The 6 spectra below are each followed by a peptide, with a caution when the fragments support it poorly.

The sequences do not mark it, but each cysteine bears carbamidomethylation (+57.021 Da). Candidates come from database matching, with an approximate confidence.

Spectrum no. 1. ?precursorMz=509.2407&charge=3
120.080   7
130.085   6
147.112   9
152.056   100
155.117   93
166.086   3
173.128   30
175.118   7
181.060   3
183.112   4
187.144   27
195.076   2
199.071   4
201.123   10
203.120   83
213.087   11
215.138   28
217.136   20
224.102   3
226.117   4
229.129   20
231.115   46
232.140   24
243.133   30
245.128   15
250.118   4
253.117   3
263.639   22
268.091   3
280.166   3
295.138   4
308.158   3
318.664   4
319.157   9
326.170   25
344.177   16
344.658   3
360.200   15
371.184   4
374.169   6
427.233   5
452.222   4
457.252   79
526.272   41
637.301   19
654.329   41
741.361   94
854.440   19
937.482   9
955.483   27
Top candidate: VMLETLSQS(+79.97)PQGR (99%)
Explained peaks:
741.361 → y7-H3PO4
203.120 → a2
457.252 → y4
231.115 → b2
526.272 → y5-H3PO4
654.329 → y6-H3PO4
173.128 → internal LS-CO
243.133 → internal LE
215.138 → internal TL
187.144 → internal TL-CO
955.483 → y9-H3PO4
232.140 → y2
263.639 → y5-H3PO4²⁺
229.129 → y4²⁺
854.440 → y8-H3PO4
360.200 → y3
201.123 → internal LS
175.118 → y1
371.184 → y7-H3PO4²⁺
226.117 → internal PQ
183.112 → internal LS-H2O

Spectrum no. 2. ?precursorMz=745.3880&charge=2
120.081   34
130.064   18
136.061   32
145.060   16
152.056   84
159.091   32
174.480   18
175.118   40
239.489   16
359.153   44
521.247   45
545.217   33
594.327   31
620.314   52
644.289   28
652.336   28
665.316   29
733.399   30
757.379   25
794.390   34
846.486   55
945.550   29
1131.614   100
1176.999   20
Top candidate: (+43.01)-SDIGEVILVGGMTR (85%)
Explained peaks:
1131.614 → y11
846.486 → y8
620.314 → y6
521.247 → y5
359.153 → b3
175.118 → y1
545.217 → b5
733.399 → y7
945.550 → y9
644.289 → b6
757.379 → b7

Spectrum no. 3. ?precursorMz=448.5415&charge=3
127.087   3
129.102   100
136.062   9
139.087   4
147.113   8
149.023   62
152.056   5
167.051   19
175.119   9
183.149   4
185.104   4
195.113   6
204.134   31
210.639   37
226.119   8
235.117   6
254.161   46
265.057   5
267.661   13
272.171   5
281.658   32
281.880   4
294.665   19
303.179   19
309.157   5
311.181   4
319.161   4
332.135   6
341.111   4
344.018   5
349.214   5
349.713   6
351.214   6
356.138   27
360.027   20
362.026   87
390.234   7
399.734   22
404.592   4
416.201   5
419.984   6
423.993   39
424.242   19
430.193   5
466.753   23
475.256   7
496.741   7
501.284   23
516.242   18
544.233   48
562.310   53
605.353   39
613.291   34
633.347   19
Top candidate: PRPPNAPS(+79.97)QDGK (99%)
Explained peaks:
129.102 → y1-H2O
562.310 → b5
254.161 → b2
605.353 → a6
613.291 → y6-H3PO4
281.658 → b5²⁺
204.134 → y2
356.138 → y6²⁺
633.347 → b6
516.242 → y5-H3PO4
147.113 → y1
496.741 → y10-H3PO4²⁺
351.214 → b3
430.193 → y4-NH3
309.157 → internal PPN
319.161 → y3

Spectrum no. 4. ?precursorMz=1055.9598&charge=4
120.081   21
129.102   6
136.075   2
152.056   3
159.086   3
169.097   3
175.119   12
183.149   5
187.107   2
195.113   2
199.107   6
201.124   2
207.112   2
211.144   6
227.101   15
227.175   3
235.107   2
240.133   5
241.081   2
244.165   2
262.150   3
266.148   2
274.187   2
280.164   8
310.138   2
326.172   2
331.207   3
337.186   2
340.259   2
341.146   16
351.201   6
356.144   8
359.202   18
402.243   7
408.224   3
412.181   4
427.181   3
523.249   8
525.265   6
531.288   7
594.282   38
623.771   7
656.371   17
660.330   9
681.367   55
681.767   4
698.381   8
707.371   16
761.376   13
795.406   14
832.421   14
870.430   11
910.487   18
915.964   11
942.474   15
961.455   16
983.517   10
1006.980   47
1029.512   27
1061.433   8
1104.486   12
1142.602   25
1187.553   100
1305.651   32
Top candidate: AAPPPPALT(+79.97)PDSQTVDSSCKT(+79.97)PEVS(+79.97)FLPEEATEEAGVR (10%); else AAPPPPALT(+79.97)PDS(+79.97)QTVDSSCKT(+79.97)PEVSFLPEEATEEAGVR (5%); else AAPPPPALT(+79.97)PDSQTVDSS(+79.97)CKT(+79.97)PEVSFLPEEATEEAGVR (5%); else AAPPPPALT(+79.97)PDSQTVDS(+79.97)SCKT(+79.97)PEVSFLPEEATEEAGVR (5%)
These differ only in where the modification sits.
Explained peaks (best match):
1187.553 → y11
594.282 → y11²⁺
120.081 → imm F
961.455 → y9
832.421 → y8
761.376 → y7
175.119 → y1
660.330 → y6
356.144 → internal PEE
531.288 → b6
402.243 → y4
240.133 → b3
427.181 → internal PEEA
331.207 → y3
326.172 → internal PEV
274.187 → y2
337.186 → b4
266.148 → y5²⁺

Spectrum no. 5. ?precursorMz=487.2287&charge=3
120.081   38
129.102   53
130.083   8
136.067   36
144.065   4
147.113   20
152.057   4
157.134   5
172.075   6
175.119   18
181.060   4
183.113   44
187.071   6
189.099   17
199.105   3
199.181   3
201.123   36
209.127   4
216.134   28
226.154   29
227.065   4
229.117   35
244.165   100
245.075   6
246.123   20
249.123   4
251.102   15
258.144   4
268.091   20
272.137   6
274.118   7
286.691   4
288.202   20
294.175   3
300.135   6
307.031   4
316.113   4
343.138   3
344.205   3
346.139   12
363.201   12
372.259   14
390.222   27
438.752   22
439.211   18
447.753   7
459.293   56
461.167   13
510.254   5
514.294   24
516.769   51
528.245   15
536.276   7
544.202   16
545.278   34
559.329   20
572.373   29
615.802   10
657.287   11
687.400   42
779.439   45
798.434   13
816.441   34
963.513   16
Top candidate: LDTS(+79.97)FEDLSKPK (95%)
Explained peaks:
244.165 → y2
459.293 → y4
129.102 → y1-H2O
516.769 → y9-H3PO4²⁺
687.400 → y6
120.081 → imm F
201.123 → a2
229.117 → b2
816.441 → y7
572.373 → y5
226.154 → y2-H2O
216.134 → internal SK
147.113 → y1
963.513 → y8
372.259 → y3
798.434 → y7-H2O
657.287 → b11²⁺
245.075 → internal ED
227.065 → internal ED-H2O
286.691 → y5²⁺
344.205 → y6²⁺

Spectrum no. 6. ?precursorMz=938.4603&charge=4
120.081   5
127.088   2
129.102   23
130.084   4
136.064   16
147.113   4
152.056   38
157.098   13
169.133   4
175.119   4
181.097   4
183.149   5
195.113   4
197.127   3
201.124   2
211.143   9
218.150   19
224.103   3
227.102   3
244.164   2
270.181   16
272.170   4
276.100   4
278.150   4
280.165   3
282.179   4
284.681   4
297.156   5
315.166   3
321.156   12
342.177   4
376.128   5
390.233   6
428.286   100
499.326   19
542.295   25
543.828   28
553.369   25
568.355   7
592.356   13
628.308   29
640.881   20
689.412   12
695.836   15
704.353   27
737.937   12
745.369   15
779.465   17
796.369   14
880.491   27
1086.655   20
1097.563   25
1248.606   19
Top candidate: KPSKYPLCSADAAVSTT(+79.97)PPGS(+79.97)PPPPPPLPEPPVLK selected as M+1 (25%); else KPSKYPLCSADAAVS(+79.97)TTPPGS(+79.97)PPPPPPLPEPPVLK selected as M+1 (10%); else KPSKYPLCSADAAVS(+79.97)TT(+79.97)PPGSPPPPPPLPEPPVLK selected as M+1 (5%); else KPSKY(+79.97)PLCSADAAVSTT(+79.97)PPGSPPPPPPLPEPPVLK selected as M+1 (5%)
These differ only in where the modification sits.
Explained peaks (best match):
543.828 → y10²⁺
553.369 → y5
129.102 → y1-H2O
1086.655 → y10
640.881 → y12²⁺
779.465 → y7
157.098 → b3²⁺
592.356 → y11²⁺
689.412 → y13²⁺
737.937 → y14²⁺
390.233 → y7²⁺
376.128 → internal T(+79.97)PP
130.084 → y1-NH3
147.113 → y1
272.170 → b7³⁺

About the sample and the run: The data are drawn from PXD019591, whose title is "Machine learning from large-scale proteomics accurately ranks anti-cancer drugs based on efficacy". The sample is from Homo sapiens. The digest was prepared with trypsin. Which instrument? Q Exactive Plus.